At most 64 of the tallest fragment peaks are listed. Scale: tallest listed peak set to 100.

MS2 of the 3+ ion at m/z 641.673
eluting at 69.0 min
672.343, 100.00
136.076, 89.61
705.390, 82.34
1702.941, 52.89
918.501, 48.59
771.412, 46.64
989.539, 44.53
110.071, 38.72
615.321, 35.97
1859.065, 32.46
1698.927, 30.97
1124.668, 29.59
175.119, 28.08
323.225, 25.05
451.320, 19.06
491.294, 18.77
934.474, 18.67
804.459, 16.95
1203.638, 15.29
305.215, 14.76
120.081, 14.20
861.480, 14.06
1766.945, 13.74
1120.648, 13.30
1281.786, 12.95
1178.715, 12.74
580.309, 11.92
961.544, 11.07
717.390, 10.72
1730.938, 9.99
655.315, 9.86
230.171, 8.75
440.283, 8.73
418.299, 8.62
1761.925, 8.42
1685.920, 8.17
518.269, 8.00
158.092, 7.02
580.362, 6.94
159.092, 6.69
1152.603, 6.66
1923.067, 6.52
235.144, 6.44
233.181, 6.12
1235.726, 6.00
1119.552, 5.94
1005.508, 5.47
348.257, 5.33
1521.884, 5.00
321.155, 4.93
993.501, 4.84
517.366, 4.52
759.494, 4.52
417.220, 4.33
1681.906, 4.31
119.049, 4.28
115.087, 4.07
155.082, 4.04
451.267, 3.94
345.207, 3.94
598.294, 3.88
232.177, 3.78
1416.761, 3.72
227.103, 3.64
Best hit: (tmtpro)-WVDVGGAYVGPTQNR, probability 99%
Theoretical neutral mass: 1921.9971 Da | Intensity explained: 57% | Source protein: Amine oxidase [flavin-containing] A (Maoa, P21396) | Residues: 62-76 | Protein's organism: Rattus norvegicus | Precursor neutral mass: 1921.997 Da | Residues whose order the peaks leave open: V2-D3, Q13-N14
Peak identities:
136.08 imm. Y
155.08 GP internal
158.09 y1-NH3
159.09 imm. W
175.12 y1
305.22 tag ion
417.22 y3
491.29 b1
518.27 y4
598.29 y5-NH3
615.32 y5
655.32 y6-NH3
672.34 y6
705.39 b3
771.41 y7
804.46 b4
861.48 b5
918.50 b6
934.47 y8
961.54 a7
989.54 b7
1005.51 y9
1119.55 y11
1152.60 b8

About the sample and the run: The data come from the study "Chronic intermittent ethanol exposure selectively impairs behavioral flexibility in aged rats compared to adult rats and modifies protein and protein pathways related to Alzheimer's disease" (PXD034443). Sampled organism(s): Rattus norvegicus. Digested with trypsin. MS used: Q Exactive HF.